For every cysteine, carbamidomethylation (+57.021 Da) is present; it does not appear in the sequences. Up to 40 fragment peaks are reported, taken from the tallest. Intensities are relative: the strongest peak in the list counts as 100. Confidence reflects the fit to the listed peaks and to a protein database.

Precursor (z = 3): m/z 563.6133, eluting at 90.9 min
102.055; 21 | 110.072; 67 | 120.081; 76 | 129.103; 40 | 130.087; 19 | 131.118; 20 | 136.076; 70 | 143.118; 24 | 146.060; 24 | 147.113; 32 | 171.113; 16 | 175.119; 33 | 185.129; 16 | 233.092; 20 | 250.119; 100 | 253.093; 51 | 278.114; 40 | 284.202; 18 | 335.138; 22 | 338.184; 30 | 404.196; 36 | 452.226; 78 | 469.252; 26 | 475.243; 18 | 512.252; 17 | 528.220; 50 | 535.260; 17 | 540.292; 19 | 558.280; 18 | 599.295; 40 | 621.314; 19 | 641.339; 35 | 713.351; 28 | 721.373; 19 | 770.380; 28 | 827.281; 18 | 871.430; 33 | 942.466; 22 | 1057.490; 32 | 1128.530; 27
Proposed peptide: NYGILADATETAGQHK (99%)
Calculated mass: 1687.8166 Da
Share of listed intensity explained: 60%
Cleavages seen: 12 of 15
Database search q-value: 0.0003
From protein: Apoptosis inhibitor 5 (API5, Q5ZMW3)
Order not shown by the fragments: N1-Y2, G13-H15
Annotated peaks:
y1 147.113
y4 469.252
y5 540.292
y6 641.339
y7 770.380
y8 871.430
y9 942.466
y10 1057.490
y11 1128.530
y12^2 621.314
b2 278.114
b3 335.138
y1-18 129.103
y1-17 130.087
y4-17 452.226
a2 250.119
int(GI-28) 143.118
int(GI) 171.113
int(LA) 185.129
immonium E 102.055
immonium H 110.072
immonium Y 136.076

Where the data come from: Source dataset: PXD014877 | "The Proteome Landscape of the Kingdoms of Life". Sample details: organism: Gallus gallus; fraction: high-pH fraction 7. Digestion: trypsin. Precursors were fragmented using HCD; instrument: Q Exactive.